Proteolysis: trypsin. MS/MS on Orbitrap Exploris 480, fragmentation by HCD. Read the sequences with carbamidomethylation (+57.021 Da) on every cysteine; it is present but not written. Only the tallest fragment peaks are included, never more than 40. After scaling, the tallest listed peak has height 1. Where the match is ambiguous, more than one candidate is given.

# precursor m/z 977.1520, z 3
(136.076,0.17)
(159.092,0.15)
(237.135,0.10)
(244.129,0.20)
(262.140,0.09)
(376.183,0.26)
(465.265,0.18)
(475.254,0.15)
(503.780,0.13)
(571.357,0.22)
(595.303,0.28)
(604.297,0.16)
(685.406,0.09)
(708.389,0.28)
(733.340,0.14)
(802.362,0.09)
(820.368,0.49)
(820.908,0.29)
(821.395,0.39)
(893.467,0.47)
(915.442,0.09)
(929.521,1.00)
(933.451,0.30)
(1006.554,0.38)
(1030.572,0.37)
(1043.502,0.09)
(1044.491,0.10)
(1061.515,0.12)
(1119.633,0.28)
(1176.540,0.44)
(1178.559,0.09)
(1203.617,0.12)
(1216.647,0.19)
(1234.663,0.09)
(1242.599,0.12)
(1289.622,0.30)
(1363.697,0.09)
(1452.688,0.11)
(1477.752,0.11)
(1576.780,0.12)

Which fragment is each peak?
136.076 is Y immonium, 237.135 is b2, 244.129 is y2-H2O, 262.140 is y2, 376.183 is y3, 475.254 is y4, 503.780 is b9++, 595.303 is b5, 604.297 is y5, 708.389 is b6, 733.340 is y6, 802.362 is y7-H2O, 820.368 is y7, 820.908 is b14++, 893.467 is b8, 915.442 is y8-H2O, 933.451 is y8, 1006.554 is b9, 1043.502 is y9-H2O, 1044.491 is y9-NH3, 1061.515 is y9, 1119.633 is b10, 1176.540 is y10, 1216.647 is b11-H2O, 1234.663 is b11, 1289.622 is y11, 1363.697 is b12, 1452.688 is y12, 1477.752 is b13

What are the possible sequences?
1) HVQMVLGQLIDENYLDQLSEEVNDK | 0.99

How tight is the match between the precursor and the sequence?
The calculated value is m/z 977.1464, and the resulting error is +5.7 ppm.

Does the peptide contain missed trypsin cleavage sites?
No missed cleavages.